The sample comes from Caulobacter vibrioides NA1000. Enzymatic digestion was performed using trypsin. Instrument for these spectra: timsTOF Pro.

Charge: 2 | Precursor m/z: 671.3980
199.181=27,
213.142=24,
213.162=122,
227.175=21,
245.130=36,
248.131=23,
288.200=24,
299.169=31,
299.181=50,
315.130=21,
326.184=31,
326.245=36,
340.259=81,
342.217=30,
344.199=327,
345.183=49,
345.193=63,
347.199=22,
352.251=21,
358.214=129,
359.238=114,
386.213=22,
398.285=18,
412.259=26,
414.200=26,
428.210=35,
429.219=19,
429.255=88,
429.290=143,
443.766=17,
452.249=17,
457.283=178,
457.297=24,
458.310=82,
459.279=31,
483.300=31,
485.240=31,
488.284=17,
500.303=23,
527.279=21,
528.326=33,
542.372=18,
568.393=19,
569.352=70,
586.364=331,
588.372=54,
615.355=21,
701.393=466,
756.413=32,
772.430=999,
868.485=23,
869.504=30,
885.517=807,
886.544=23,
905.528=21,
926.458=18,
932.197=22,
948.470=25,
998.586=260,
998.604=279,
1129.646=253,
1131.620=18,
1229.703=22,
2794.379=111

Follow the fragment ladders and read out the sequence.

A neutral mass of 1340.781 Da follows from the precursor at m/z 671.3980 with charge 2+.

Reading from the C-terminal end, the y series starts at water plus a proton (19.018):
y2 288.200: +269.182 = possibly L/I + R
y3 359.238: +71.038 = A
y4 458.310: +99.072 = V
y5 586.364: +128.054 = Q
y6 701.393: +115.029 = D
y7 772.430: +71.037 = A
y8 885.517: +113.087 = L/I
y9 998.604: +113.087 = L/I
y10 1129.646: +131.042 = M
MH+ exceeds the last y ion by 212.14, corresponding to possibly L/I + V

b ladder from the N-terminus, baseline proton = 1.007:
b2 213.162: +212.155 = possibly L/I + V
b3 344.199: +131.037 = M
b4 457.283: +113.084 = L/I

Reading, N- to C-terminus: {212.155}MLLADQVA{269.182} (unresolved stretches are given as masses). L = Leu or Ile.

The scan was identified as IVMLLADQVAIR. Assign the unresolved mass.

- IV: calculated 212.152, observed 212.155
- IR: calculated 269.185, observed 269.182
Whole peptide: calculated 1340.785 Da, measured 1340.781.

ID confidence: confident
What each peak is: {"y2": 288.200, "y3": 359.238, "y4": 458.310, "y5": 586.364, "y6": 701.393, "y7": 772.430, "y8": 885.517, "y9": 998.604, "y10": 1129.646, "b2": 213.162, "b3": 344.199, "b4": 457.283, "y3-NH3": 342.217, "y5-NH3": 569.352, "y8-NH3": 868.485, "b3-H2O": 326.184, "a4": 429.290, "internal LL-CO": 199.181, "internal LL": 227.175, "internal ML": 245.130, "internal QVA": 299.169, "internal ADQ": 315.130, "internal MLL": 358.214, "internal ADQV": 414.200, "internal LADQ": 428.210, "internal MLLA": 429.255}